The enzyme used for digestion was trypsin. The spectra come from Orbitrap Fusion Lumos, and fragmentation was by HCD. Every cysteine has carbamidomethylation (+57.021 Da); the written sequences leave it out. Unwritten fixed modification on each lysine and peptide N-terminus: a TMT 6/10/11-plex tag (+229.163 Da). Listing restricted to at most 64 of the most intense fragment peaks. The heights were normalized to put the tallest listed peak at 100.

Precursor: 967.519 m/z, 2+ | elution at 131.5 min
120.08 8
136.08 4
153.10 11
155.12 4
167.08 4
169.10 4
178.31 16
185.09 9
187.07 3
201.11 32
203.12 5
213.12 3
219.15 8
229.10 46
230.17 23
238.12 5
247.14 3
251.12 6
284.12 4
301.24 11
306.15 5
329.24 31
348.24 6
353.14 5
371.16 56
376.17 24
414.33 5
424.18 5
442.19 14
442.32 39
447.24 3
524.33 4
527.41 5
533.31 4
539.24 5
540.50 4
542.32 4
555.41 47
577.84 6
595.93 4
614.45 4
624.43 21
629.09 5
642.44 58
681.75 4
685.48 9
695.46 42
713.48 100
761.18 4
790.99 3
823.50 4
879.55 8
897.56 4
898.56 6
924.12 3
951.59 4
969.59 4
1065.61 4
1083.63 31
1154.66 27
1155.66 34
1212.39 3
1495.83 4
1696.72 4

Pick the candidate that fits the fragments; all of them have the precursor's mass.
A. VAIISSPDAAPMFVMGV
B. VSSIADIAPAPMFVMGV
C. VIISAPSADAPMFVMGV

The answer is C, VIISAPSADAPMFVMGV. Matched fragment ions of the b and y series: 6 for A, 4 for B and 9 for C.

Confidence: very high
Fragment annotation: 120.08 = Imm-F | 167.08 = int. PS-18 | 169.10 = int. AP | 185.09 = int. PS | 187.07 = int. AD | 201.11 = int. PM-28 | 219.15 = int. FV-28 | 229.10 = int. PM | 230.17 = whole tag | 247.14 = int. FV | 284.12 = int. DAP | 301.24 = a1 | 306.15 = y3 | 329.24 = b1 | 371.16 = int. PSAD | 376.17 = int. PMF | 414.33 = a2 | 442.19 = int. PSADA | 442.32 = b2 | 527.41 = a3 | 539.24 = int. PSADAP | 555.41 = b3 | 614.45 = a4 | 624.43 = b4-18 | 642.44 = b4 | 685.48 = a5 | 695.46 = b5-18 | 713.48 = b5 | 879.55 = b7-18 | 897.56 = b7 | 1065.61 = b9-18 | 1083.63 = b9 | 1154.66 = b10 | 1155.66 = b10 13C